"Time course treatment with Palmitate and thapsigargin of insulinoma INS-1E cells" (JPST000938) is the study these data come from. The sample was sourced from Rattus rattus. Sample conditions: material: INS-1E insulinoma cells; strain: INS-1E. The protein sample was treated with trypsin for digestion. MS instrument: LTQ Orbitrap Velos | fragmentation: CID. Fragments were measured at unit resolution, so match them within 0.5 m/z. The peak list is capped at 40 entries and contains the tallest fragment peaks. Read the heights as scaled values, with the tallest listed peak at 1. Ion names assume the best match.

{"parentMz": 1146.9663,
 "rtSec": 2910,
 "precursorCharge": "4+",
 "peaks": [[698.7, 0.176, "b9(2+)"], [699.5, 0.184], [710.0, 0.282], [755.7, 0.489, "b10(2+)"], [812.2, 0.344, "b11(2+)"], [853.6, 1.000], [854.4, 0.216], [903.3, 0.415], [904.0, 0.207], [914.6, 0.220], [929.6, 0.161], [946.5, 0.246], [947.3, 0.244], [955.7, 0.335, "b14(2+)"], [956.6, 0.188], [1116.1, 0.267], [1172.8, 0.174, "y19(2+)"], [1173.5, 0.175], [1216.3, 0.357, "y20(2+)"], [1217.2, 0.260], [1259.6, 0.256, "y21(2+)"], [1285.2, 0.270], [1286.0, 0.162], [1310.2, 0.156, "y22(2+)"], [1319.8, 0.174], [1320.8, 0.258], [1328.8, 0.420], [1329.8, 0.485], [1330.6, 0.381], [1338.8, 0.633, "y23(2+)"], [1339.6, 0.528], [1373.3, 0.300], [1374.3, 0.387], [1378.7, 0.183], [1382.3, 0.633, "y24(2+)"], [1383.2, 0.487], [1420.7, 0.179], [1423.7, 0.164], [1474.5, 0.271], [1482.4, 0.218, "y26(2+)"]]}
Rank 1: [iTRAQ8plex]-DHC[Carbamidomethyl]PDGYSC[Carbamidomethyl]LLTVSGTSSC[Carbamidomethyl]C[Carbamidomethyl]P[Oxidation]FSEGVSC[Carbamidomethyl]DDGQHC[Carbamidomethyl]C[Carbamidomethyl]PR (prob. 15%) / [iTRAQ8plex]-DHC[Carbamidomethyl]PDGYSC[Carbamidomethyl]LLTVSGTSSC[Carbamidomethyl]C[Carbamidomethyl]PFSEGVSC[Carbamidomethyl]DDGQH[Oxidation]C[Carbamidomethyl]C[Carbamidomethyl]PR (prob. 5%) / [iTRAQ8plex]-DHC[Carbamidomethyl]PDGYSC[Carbamidomethyl]LLTVSGTSSC[Carbamidomethyl]C[Carbamidomethyl]PFSEGVSC[Carbamidomethyl]DDGQHC[Carbamidomethyl]C[Carbamidomethyl]P[Oxidation]R (prob. 5%) / anything else (prob. 75%)
Neutral mass: 4583.836 Da